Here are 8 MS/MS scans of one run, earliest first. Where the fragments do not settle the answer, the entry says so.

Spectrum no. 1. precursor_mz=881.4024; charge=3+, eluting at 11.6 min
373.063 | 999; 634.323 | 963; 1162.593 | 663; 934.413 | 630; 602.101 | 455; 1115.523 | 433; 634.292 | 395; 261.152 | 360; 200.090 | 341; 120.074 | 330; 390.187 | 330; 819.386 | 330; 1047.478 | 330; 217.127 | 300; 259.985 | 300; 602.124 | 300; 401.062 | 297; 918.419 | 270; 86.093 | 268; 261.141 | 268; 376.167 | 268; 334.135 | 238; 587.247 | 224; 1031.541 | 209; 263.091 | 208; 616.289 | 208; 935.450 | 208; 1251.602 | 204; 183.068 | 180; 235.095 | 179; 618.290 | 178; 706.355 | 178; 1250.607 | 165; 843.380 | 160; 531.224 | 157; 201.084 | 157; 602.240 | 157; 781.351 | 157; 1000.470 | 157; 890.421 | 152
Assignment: AQ[Deamidated]NDDKLTIDFEGFIDNAPFEGGK (prob. 0.45); AQN[Deamidated]DDKLTIDFEGFIDNAPFEGGK (prob. 0.35)
The doubt is over which residue is modified.
Identified fragments, assuming the first: 86.093: Imm-L/I; 183.068: b2-H2O; 201.084: b2; 261.152: y3; 334.135: int. FEG; 390.187: y4; 616.289: y6-H2O; 634.323: y6; 819.386: y8; 934.413: y9; 1000.470: b9; 1047.478: y10; 1115.523: b10; 1251.602: y12

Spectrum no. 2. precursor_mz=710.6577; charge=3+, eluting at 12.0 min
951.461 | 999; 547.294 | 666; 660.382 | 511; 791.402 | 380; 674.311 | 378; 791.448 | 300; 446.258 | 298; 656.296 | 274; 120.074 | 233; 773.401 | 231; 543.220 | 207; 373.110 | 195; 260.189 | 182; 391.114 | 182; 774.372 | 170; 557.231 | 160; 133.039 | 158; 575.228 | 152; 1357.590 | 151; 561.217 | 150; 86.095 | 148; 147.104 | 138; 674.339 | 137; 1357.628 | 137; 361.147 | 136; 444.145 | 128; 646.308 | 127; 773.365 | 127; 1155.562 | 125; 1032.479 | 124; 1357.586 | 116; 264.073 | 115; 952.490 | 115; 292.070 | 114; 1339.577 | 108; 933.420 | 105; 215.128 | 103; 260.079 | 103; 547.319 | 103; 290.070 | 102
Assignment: VAC[Carbamidomethyl]ETLVSN[Deamidated]GFC[Carbamidomethyl]MITGELK (prob. 0.95)
Theoretical neutral mass: 2128.9843 Da | Residues whose order the peaks leave open: V1-T5, S8-N9, G16-E17, L18-K19
Identified fragments: 86.095: Imm-L/I; 215.128: y4-NH3++; 260.189: y2; 446.258: y4; 543.220: b5-H2O; 547.319: y5; 561.217: b5; 656.296: b6-H2O; 660.382: y6; 674.311: b6; 773.401: b7; 791.448: y7; 933.420: y8-H2O; 951.461: y8; 1032.479: b10; 1155.562: y10; 1339.577: b12; 1357.628: y12

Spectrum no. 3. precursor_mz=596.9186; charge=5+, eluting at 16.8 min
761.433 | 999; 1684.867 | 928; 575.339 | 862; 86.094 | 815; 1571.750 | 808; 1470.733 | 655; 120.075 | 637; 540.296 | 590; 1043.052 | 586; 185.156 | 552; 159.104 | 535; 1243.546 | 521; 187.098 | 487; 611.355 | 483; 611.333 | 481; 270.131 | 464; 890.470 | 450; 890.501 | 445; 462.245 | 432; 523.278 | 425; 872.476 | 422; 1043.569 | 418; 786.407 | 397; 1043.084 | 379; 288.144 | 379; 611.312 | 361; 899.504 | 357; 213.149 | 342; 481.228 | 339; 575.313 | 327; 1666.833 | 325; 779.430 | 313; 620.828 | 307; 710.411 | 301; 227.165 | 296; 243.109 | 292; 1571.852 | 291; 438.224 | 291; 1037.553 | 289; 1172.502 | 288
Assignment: none found

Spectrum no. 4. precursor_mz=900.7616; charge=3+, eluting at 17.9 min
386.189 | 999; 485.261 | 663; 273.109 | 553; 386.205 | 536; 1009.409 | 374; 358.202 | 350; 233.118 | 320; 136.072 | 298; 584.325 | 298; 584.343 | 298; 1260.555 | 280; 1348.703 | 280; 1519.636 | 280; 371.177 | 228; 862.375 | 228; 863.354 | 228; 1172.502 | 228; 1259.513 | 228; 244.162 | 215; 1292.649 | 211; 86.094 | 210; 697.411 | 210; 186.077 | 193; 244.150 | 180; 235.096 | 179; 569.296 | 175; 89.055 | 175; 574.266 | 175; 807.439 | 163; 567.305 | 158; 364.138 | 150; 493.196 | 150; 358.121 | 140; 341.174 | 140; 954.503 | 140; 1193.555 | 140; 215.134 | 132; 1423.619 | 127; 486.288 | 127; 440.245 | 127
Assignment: [Carbamidomethyl]-TNLVVLQELNPYSYFC[Carbamidomethyl]QSENPK (prob. 0.70)
Identified fragments: 86.094: Imm-L/I; 136.072: Imm-Y; 244.162: y2; 273.109: b2; 341.174: y3-NH3; 358.202: y3; 386.205: b3; 485.261: b4; 567.305: b5-NH3; 574.266: y5; 584.343: b5; 697.411: b6; 807.439: b7-H2O; 862.375: y7; 954.503: b8; 1009.409: y8; 1172.502: y9; 1259.513: y10; 1519.636: y12

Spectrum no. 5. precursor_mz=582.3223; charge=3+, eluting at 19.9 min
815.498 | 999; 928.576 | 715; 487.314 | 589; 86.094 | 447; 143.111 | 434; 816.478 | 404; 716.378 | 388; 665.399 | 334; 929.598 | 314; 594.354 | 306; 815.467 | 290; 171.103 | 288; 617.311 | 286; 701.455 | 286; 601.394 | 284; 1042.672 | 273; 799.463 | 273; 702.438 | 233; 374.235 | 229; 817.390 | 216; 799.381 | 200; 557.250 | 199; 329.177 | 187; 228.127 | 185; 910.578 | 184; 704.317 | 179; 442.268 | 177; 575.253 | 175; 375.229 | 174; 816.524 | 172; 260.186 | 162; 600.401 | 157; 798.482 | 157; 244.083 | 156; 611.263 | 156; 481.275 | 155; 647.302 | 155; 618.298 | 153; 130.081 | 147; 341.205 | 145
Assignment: AVTTSDQILNTLLNLK at M+1 (prob. 0.50); AVTTSDQ[Deamidated]ILNTLLNLK (prob. 0.40)
A deamidated peptide is hard to tell from a heavier isotope of the unmodified one.
Identified fragments, assuming the first: 86.094: Imm-L/I; 130.081: y1-NH3; 143.111: a2; 260.186: y2; 329.177: int. LNT; 374.235: y3; 442.268: int. ILNT; 487.314: y4; 557.250: b6-H2O; 575.253: b6; 600.401: y5; 601.394: y5 M+1; 701.455: y6; 798.482: y7-NH3; 799.381: b8-NH3; 815.498: y7; 910.578: y8-H2O; 928.576: y8

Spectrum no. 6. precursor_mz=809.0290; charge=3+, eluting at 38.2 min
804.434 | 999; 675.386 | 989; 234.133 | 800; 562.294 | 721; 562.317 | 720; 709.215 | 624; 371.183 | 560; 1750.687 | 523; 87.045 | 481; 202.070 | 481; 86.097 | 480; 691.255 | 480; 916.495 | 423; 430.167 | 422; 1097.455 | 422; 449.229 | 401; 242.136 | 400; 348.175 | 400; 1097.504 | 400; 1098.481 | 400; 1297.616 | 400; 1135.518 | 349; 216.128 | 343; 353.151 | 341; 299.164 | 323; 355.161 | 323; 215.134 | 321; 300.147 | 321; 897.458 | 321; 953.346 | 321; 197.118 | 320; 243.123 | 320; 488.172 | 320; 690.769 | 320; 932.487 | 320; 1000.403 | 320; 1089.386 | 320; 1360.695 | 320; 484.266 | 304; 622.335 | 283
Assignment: NDDNIDHEIYELQEILTNSK + a sodium ion in place of a proton (+21.982 Da) (site open) (prob. 0.40)
Identified fragments: 86.097: Imm-L/I; 216.128: y2-H2O; 234.133: y2; 348.175: y3; 371.183: int. ELQ; 449.229: y4; 484.266: int. LQEI; 488.172: b8++; 562.317: y5; 675.386: y6; 690.769: b11++; 691.255: b6-H2O; 709.215: b6; 804.434: y7; 932.487: y8; 1098.481: y18++; 1750.687: b14

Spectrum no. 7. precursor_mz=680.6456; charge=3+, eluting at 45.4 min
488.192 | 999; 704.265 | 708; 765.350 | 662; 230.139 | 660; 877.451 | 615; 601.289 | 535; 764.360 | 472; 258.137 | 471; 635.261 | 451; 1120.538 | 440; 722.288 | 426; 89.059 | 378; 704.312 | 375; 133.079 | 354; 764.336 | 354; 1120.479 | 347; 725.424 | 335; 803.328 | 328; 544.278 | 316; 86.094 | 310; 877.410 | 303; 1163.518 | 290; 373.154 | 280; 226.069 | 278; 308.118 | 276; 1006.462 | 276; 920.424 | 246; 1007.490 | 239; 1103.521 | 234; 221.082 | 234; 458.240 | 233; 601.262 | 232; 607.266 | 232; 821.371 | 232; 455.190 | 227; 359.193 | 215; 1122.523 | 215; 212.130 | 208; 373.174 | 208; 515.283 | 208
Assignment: [Carbamidomethyl]-SLDDFSVVNEIYGSYFK (prob. 0.70)
Identified fragments: 86.094: Imm-L/I; 258.137: b2; 308.118: int. YGS; 373.174: b3; 455.190: int. GSYF; 488.192: b4; 544.278: y4; 601.289: y5; 607.266: a5; 635.261: b5; 704.312: b6-H2O; 722.288: b6; 764.360: y6; 803.328: b7-H2O; 821.371: b7; 877.451: y7; 920.424: b8; 1006.462: y8; 1103.521: y9-NH3; 1120.538: y9; 1163.518: b10

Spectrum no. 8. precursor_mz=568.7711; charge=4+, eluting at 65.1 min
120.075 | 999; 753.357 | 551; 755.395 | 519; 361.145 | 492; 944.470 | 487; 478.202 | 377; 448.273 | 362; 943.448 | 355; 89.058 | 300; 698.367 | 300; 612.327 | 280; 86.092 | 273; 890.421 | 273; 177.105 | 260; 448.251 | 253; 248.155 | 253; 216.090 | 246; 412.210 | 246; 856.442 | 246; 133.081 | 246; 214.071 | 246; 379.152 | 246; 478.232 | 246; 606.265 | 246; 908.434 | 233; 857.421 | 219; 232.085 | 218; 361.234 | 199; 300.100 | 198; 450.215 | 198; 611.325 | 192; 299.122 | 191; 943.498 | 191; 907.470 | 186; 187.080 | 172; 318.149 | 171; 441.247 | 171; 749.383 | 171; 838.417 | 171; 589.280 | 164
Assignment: [Carbamidomethyl]-SSFVQFLTNTFSTGSYSLTK (prob. 0.75)
Identified fragments: 232.085: b2; 248.155: y2; 361.145: b3-H2O; 361.234: y3; 379.152: b3; 448.273: y4; 478.232: b4; 589.280: b5-NH3; 606.265: b5; 611.325: y5; 698.367: y6; 753.357: b6; 755.395: y7; 838.417: y8-H2O; 856.442: y8; 943.498: y9

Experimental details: Bacterial cell lysates digested with trypsin, with phosphopeptide analysis; LC-MS/MS on Q Exactive and TripleTOF 5600 instruments. Conditions of this sample: organism: Helicobacter pylori. Digestion protease: trypsin.